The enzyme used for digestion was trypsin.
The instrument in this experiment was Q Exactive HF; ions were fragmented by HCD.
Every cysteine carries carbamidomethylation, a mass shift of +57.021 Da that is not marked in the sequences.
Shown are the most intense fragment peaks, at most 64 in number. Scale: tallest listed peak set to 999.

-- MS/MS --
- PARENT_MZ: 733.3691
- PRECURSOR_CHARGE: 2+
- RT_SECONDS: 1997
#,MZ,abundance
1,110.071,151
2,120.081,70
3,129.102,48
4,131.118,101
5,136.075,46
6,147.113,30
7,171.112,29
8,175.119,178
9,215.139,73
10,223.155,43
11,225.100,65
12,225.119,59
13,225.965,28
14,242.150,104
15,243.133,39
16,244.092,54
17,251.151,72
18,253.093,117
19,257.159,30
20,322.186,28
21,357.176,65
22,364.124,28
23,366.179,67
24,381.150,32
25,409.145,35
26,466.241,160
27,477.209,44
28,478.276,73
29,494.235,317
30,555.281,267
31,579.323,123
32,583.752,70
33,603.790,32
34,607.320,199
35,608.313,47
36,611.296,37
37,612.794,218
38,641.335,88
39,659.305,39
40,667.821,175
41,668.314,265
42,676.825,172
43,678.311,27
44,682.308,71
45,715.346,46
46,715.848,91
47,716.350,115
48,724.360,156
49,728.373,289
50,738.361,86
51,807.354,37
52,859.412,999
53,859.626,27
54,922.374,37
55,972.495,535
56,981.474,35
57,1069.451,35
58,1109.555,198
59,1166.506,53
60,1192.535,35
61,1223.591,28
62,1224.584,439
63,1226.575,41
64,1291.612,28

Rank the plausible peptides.
1) IQDHIMSYGFVR 99%

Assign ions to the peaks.
110.071 → immonium H
120.081 → immonium F
136.075 → immonium Y
175.119 → y_1
223.155 → int. HI-CO
242.150 → b_2
244.092 → int. QD
251.151 → int. HI
253.093 → int. DH
257.159 → y_2-NH3
357.176 → b_3
366.179 → int. DHI
381.150 → int. QDH
466.241 → a_4
477.209 → b_4-NH3
478.276 → y_4
494.235 → b_4
555.281 → y_9++
579.323 → a_5
603.790 → y_10-H2O++
607.320 → b_5
612.794 → y_10++
641.335 → y_5
667.821 → y_11-H2O++
668.314 → y_11-NH3++
676.825 → y_11++
724.360 → p-H2O++
728.373 → y_6
738.361 → b_6
859.412 → y_7
972.495 → y_8
1109.555 → y_9
1192.535 → b_10
1224.584 → y_10
1291.612 → b_11

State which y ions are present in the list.
y1, y4, y5, y6, y7, y8, y9, y10 and y11.

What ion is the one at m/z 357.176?
At m/z 357.176 the ion is b_3, which denotes the first 3 residues (IQD), charge 1+.

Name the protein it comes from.
Trifunctional enzyme subunit alpha, mitochondrial (hadhab, A0A8D3CEM1), residues 297 to 308; number of other genes with the same peptide: 1.

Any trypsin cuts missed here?
It has none.